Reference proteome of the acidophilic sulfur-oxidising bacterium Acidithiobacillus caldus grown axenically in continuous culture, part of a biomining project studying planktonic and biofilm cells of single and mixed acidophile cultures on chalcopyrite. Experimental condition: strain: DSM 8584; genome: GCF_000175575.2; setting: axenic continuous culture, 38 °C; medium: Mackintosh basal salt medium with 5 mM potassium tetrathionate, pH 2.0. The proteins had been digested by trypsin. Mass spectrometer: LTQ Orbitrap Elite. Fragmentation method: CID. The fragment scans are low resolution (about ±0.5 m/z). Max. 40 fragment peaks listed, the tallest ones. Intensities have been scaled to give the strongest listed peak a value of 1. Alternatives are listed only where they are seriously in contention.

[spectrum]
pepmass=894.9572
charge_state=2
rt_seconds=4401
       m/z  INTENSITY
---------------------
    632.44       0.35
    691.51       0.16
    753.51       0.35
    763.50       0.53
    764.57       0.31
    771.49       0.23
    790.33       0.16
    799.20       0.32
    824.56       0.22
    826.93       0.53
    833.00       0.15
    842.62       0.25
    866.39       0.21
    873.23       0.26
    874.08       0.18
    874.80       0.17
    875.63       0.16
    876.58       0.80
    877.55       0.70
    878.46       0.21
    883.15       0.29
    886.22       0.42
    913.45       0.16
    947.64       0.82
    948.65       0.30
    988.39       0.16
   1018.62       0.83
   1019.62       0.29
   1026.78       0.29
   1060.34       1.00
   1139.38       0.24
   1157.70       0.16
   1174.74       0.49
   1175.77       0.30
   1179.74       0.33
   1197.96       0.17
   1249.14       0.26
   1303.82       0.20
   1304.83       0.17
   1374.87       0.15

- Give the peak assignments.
  y5+ 632.44; b8-H2O+ 753.51; y6+ 763.50; y6+ isotope 764.57; b8+ 771.49; b9-H2O+ 824.56; b9+ 842.62; y7+ 876.58; precursor-H2O++ 886.22; b10+ 913.45; y8+ 947.64; y8+ isotope 948.65; y9+ 1018.62; y9+ isotope 1019.62; b11+ 1026.78; b12+ 1157.70; y11+ 1174.74; y11+ isotope 1175.77; y12+ 1303.82; y12+ isotope 1304.83; y13+ 1374.87

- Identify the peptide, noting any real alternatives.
  * EALTAEGVAAIMDELQK | very strong, 99%

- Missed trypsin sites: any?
  No site was missed.

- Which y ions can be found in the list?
  y5, y6, y7, y8, y9, y11, y12 and y13.